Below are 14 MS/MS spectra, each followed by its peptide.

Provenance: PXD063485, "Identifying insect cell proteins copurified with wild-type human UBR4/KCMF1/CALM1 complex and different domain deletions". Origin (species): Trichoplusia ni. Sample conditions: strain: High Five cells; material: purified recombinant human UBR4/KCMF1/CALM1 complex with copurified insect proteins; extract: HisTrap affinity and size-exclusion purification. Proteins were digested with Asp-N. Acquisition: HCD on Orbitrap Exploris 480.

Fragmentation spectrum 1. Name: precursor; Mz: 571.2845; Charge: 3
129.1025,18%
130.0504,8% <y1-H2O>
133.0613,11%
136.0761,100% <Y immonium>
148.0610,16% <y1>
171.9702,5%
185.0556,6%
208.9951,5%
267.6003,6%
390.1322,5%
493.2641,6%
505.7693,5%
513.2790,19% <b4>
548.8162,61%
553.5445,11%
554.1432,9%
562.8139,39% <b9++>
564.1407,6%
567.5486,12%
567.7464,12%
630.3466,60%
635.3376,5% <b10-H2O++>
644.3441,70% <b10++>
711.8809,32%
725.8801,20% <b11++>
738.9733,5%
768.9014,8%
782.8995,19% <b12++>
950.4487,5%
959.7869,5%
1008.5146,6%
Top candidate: DLQRERINVYYNE
ID confidence: strong

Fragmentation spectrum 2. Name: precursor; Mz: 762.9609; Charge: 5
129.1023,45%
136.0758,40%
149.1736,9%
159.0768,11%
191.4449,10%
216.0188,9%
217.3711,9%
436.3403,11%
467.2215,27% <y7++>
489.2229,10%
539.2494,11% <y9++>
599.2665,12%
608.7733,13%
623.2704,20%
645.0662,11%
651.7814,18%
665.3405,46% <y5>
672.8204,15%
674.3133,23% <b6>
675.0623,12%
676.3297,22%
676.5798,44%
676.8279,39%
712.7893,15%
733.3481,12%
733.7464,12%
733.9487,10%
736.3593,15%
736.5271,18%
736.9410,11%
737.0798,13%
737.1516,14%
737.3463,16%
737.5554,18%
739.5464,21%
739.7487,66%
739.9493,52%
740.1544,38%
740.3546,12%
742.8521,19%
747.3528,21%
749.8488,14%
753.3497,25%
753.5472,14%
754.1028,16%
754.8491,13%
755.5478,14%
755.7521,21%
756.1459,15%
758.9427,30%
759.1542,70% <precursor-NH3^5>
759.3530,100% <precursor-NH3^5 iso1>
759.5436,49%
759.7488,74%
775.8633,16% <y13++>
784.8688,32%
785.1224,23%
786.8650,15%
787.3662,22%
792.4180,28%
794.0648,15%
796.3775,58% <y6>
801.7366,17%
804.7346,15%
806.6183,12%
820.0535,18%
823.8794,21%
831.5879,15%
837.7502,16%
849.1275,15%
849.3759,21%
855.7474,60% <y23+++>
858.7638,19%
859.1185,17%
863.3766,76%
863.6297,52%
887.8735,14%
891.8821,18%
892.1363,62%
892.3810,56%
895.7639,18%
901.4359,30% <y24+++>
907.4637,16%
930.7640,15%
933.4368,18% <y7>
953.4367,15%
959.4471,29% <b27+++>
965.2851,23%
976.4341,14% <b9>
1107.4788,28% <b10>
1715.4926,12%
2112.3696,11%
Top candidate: DSRLSDTNSMHGEGSSKREALPTQFGSHMFQSRQ with an M+2 precursor
ID confidence: strong

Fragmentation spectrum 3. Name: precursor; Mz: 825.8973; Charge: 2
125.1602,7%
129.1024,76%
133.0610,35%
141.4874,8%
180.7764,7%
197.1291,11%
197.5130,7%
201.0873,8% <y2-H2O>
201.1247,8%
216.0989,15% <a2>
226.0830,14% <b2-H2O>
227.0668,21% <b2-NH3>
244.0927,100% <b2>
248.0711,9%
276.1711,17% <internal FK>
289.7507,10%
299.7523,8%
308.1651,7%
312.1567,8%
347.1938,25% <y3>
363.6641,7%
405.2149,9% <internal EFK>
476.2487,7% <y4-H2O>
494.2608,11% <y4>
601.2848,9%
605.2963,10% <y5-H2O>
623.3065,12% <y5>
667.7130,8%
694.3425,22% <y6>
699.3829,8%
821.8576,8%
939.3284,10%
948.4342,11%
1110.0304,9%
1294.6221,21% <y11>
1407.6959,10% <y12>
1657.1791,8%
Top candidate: DQLTEEQIAEFKEA
ID confidence: strong

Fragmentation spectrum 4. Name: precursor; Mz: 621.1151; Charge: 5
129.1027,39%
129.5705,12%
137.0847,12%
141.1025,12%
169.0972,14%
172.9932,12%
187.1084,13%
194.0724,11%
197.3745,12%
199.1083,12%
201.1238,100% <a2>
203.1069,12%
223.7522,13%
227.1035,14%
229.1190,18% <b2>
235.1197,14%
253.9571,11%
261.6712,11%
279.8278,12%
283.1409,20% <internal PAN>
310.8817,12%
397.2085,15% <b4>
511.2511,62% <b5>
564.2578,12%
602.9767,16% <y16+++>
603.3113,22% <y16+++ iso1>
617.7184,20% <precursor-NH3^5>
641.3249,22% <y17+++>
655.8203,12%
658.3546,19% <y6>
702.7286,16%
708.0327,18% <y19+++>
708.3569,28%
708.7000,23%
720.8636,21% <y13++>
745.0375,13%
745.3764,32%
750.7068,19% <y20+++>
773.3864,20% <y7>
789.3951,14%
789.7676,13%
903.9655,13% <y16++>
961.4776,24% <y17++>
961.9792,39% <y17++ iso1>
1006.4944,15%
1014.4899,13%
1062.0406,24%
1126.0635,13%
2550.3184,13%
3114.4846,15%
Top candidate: DLPANIDIQTVN(deam)THKFSTFGKDESPLRG
ID confidence: strong

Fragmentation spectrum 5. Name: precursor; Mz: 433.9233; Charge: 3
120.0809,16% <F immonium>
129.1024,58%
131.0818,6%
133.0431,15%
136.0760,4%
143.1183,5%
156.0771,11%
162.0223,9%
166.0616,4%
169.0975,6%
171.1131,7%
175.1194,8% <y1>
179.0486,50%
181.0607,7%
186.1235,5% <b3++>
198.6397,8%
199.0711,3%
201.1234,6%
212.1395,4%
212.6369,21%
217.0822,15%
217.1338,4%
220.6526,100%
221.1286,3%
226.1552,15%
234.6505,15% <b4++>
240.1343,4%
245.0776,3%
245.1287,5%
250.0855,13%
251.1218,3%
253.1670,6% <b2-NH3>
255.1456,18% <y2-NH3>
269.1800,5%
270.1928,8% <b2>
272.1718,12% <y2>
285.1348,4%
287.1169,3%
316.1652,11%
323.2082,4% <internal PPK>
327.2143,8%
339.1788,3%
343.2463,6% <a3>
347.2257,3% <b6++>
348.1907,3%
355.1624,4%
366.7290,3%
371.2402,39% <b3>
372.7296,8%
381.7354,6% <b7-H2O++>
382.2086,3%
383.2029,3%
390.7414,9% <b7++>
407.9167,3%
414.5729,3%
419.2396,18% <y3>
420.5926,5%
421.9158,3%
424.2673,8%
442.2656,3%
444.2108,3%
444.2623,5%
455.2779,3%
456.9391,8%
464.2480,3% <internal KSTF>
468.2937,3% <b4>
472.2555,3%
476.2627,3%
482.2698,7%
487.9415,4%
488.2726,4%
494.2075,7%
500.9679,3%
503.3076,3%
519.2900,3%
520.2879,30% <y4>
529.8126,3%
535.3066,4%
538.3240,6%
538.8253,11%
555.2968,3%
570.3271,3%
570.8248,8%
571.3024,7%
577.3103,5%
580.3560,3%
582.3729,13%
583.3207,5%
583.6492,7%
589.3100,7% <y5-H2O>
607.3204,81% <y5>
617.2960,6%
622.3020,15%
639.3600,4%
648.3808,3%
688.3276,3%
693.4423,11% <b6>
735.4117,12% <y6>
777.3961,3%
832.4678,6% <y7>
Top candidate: IRTPPKSTFPR
ID confidence: very strong

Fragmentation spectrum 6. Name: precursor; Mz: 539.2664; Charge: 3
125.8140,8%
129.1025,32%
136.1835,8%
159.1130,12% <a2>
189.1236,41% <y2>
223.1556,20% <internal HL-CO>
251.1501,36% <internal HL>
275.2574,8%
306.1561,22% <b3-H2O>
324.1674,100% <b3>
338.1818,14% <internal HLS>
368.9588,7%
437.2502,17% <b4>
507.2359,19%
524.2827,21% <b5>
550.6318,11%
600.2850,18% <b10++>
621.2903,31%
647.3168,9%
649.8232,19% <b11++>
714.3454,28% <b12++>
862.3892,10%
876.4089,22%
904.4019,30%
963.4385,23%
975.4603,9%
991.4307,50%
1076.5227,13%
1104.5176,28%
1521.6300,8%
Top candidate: SVHLSPC(cam)FRDVELG
ID confidence: strong

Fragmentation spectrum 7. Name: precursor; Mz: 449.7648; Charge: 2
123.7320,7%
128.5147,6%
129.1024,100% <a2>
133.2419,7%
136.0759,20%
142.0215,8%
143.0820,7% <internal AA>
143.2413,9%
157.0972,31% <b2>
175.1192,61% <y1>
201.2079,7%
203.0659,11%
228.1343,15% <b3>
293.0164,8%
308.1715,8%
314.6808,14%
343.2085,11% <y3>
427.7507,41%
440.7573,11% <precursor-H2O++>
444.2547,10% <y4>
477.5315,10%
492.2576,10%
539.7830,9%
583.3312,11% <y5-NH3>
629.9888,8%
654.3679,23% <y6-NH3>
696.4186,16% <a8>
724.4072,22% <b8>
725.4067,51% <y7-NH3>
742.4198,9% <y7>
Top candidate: GVAARTPAR
ID confidence: very strong

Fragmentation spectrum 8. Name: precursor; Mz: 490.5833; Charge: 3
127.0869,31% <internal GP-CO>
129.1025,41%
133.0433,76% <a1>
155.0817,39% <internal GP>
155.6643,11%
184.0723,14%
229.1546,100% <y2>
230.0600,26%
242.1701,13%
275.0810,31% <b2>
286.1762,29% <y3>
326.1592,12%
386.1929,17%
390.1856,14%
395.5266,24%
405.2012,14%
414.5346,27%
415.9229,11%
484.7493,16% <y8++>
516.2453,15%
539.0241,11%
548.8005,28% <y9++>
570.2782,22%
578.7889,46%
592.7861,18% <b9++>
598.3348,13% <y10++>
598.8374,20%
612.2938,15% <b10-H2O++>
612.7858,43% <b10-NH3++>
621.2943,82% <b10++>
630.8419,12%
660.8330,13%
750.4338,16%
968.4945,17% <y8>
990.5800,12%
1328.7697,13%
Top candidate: C(cam)NVKYRPEHGPL
ID confidence: strong

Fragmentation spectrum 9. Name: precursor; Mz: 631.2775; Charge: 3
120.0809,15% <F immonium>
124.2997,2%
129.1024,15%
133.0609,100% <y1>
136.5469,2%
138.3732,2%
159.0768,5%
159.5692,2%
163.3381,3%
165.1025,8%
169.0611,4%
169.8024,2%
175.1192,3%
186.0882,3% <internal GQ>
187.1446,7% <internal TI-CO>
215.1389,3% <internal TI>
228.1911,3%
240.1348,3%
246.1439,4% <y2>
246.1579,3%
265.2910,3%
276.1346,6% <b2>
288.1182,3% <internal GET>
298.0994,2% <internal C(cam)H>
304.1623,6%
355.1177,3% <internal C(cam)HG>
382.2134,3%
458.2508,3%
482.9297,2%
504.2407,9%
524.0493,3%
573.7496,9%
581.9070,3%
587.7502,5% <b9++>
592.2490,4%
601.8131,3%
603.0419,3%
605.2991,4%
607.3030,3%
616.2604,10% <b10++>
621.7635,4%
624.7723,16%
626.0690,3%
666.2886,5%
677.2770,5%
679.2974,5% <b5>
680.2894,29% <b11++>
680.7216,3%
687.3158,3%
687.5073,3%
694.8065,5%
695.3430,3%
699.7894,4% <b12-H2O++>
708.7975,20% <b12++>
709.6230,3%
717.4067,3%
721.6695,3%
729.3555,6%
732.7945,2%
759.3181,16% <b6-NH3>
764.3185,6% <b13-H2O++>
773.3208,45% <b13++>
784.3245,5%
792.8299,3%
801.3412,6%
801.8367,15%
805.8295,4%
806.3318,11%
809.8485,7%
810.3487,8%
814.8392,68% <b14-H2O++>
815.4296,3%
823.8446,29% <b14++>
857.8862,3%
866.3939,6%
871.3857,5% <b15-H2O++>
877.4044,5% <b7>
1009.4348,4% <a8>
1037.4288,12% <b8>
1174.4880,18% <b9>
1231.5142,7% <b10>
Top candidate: FQSRC(cam)PTC(cam)HGQGETIN
ID confidence: very strong

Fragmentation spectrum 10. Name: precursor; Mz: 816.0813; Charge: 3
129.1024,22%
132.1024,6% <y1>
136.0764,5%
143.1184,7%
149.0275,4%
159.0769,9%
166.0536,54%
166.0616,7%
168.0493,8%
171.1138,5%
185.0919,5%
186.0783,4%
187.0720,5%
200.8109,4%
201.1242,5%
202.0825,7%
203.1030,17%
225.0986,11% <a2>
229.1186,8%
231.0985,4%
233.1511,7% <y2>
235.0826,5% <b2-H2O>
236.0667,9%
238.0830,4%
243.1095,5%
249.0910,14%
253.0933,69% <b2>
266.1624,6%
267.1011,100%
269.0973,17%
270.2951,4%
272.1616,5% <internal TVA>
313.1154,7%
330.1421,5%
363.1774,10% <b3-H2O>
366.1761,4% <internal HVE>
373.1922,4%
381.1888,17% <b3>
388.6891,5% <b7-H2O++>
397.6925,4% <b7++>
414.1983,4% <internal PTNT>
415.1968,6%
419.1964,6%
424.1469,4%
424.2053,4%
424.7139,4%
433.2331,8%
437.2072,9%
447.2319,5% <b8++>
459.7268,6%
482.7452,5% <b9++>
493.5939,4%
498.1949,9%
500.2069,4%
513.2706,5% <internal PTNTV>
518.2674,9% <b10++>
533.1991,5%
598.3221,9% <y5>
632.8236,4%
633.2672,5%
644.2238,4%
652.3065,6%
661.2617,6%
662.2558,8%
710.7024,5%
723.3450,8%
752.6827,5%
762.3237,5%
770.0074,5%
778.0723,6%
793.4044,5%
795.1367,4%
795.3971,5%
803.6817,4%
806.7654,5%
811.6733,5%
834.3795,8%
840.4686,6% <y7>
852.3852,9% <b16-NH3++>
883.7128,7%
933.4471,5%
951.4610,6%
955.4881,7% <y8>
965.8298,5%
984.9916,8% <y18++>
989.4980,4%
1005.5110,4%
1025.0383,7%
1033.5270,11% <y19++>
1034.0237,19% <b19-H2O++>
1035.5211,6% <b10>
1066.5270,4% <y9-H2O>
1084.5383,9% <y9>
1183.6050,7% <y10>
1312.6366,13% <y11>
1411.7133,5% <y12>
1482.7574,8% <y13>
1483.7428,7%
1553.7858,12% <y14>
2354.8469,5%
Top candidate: DHKPTNTVAAVEVEN(deam)NKHVETL
ID confidence: strong
Close rivals: DHKPTNTVAAVEVENN(deam)KHVETL (very weak)
Positional isomers that this scan does not fully resolve.

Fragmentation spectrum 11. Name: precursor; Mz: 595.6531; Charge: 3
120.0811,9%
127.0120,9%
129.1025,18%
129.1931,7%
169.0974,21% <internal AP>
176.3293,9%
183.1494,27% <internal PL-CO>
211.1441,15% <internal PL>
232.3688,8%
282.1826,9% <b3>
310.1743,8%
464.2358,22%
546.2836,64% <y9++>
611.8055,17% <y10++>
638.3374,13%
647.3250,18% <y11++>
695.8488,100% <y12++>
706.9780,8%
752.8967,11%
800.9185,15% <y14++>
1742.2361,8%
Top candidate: LAPLPAMPPPPERRQD
ID confidence: strong

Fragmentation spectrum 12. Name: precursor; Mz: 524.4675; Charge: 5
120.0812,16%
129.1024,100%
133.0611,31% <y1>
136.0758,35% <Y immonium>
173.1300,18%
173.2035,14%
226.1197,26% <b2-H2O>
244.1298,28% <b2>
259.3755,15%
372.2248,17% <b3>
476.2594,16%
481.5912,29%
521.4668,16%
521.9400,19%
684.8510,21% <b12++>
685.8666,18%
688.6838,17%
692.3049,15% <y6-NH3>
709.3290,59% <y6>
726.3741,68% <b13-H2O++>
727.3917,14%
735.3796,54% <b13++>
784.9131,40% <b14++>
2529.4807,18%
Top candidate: DKKPEEDTPKSITVQNVNKYGNN
ID confidence: strong

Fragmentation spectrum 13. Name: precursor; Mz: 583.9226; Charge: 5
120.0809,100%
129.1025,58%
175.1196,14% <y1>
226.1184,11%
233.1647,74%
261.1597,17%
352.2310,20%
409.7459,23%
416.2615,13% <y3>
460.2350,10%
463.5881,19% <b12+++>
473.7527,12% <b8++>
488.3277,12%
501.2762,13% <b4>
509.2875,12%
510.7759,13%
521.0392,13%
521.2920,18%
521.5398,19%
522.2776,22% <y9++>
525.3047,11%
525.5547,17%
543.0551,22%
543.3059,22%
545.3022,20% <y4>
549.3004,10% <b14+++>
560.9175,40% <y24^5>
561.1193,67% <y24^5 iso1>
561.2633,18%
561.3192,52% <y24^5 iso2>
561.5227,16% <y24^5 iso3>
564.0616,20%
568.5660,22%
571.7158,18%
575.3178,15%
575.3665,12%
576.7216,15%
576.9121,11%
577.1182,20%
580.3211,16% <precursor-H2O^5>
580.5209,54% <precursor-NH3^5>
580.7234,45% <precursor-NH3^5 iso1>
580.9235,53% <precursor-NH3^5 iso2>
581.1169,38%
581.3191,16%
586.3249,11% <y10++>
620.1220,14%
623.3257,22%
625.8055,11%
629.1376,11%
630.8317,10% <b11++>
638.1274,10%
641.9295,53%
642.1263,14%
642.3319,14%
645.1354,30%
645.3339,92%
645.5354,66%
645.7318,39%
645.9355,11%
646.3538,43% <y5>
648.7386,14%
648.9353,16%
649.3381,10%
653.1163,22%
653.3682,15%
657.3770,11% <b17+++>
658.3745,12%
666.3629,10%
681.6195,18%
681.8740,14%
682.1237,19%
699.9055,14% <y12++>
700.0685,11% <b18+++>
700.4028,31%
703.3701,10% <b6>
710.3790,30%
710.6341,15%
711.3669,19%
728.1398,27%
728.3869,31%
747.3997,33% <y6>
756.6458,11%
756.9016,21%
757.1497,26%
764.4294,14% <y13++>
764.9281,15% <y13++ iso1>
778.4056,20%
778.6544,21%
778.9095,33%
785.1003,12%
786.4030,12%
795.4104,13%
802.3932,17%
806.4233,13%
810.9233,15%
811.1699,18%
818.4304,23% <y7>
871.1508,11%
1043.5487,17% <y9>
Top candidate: DTRKTTDKVQSKEKVKPQATTEQLR
ID confidence: very strong

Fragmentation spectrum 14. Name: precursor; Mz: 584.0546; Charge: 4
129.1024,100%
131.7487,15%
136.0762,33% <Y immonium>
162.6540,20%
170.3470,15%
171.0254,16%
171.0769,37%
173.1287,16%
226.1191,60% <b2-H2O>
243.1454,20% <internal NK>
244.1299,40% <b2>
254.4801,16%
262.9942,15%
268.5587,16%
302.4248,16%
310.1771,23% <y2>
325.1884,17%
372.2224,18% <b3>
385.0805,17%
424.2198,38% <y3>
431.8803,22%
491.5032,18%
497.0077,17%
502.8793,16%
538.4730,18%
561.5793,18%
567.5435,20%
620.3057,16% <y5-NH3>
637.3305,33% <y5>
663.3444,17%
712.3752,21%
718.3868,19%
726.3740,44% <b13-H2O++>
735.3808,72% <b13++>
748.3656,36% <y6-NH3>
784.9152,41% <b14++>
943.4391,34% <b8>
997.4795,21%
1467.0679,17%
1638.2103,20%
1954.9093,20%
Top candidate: DKKPEEDTPKSITVQNVNKY
ID confidence: strong